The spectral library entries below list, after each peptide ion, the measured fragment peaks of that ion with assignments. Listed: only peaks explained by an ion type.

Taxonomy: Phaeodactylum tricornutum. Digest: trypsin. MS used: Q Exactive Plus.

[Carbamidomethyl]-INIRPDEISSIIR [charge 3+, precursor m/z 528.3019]
143.118 100 a(1)
158.092 4 y(1)-NH3
175.119 21 y(1)
271.175 7 y(2)-NH3
285.154 5 b(2)
288.203 5 y(2)
384.232 5 internal NIR
401.286 6 y(3)
488.318 14 y(4)
575.349 39 y(5)
593.332 9 y(10)++
649.873 28 y(11)++
688.433 6 y(6)
698.381 16 y(12)-NH3++
706.894 72 y(12)++
766.419 5 b(6)
817.476 11 y(7)
895.460 11 b(7)
1029.555 19 y(9)
Match probability: 90%

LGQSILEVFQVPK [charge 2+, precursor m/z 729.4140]
244.164 100 y(2)
299.170 20 b(3)
368.192 29 b(4)-H2O
618.357 25 y(5)
717.425 19 y(6)
846.469 29 y(7)
959.551 57 y(8)
1159.665 24 y(10)
Match probability: 90%